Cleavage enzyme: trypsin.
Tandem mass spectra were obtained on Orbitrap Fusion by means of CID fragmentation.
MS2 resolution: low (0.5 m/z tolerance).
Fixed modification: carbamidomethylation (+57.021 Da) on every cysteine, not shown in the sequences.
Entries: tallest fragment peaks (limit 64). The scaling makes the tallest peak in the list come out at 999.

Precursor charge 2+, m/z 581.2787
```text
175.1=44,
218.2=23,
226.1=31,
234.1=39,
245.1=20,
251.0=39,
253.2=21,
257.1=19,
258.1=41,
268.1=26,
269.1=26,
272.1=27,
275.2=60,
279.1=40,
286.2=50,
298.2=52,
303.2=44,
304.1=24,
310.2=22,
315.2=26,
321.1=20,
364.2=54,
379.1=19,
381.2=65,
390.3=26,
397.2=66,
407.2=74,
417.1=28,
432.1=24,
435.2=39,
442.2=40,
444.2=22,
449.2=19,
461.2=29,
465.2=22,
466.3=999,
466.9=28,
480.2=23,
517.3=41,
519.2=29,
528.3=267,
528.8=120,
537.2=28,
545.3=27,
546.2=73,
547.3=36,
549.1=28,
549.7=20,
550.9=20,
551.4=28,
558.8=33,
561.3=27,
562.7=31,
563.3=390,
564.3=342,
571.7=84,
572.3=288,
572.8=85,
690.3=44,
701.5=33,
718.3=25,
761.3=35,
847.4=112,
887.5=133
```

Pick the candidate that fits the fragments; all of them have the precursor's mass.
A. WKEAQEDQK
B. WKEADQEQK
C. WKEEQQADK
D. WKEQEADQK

(D)
Number of matched b and y ions: 9 for A, 7 for B, 7 for C and 11 for D.

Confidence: confident
Labelled peaks:
m/z 887.5: b7
m/z 847.4: y7
m/z 275.2: y2
m/z 298.2: b2-NH3
m/z 461.2: y4
m/z 390.3: y3
m/z 315.2: b2
m/z 718.3: y6
m/z 257.1: y2-H2O